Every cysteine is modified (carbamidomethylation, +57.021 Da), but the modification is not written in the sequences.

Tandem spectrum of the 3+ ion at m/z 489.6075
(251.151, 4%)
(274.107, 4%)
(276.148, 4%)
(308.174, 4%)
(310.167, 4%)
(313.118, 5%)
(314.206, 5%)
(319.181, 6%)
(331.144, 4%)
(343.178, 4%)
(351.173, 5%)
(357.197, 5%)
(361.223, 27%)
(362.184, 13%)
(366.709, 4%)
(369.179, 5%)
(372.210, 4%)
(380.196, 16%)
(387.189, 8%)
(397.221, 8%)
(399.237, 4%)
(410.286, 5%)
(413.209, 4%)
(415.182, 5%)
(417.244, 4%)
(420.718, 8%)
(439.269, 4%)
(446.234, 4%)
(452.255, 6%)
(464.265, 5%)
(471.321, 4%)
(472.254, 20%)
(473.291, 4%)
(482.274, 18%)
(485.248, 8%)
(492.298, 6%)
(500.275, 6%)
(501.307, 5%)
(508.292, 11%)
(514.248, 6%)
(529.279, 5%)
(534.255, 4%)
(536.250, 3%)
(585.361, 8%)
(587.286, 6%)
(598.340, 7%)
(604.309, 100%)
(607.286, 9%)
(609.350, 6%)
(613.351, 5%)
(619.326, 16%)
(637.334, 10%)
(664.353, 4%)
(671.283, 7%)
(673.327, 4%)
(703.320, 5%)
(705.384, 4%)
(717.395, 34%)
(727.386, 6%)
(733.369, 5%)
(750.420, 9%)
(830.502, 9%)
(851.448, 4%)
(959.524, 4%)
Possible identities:
  HLEKELLDQSVR, confident, 99%
Monoisotopic mass: 1465.7889 Da
Precursor mass error: +8.0 ppm
Backbone bonds with an ion: 7 of 11
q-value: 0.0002
Neutral mass: 1465.801 Da
Peak labels:
ion	m/z
y5	604.31
y6	717.40
y3	361.22
y4-NH3	472.25
b5-H2O	619.33
b3	380.20
b3-H2O	362.18
b4	508.29
b5	637.33
b6	750.42
internal EKE	387.19
y5-NH3	587.29
internal LEKE	500.28
internal EKE-H2O	369.18
b6-H2O^2+	366.71
y8	959.52
b2	251.15
b5-H2O^2+	310.17

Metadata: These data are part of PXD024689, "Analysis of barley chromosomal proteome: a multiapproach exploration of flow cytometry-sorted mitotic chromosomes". Material from Hordeum vulgare was analysed. The digestion used trypsin. Recorded on maXis.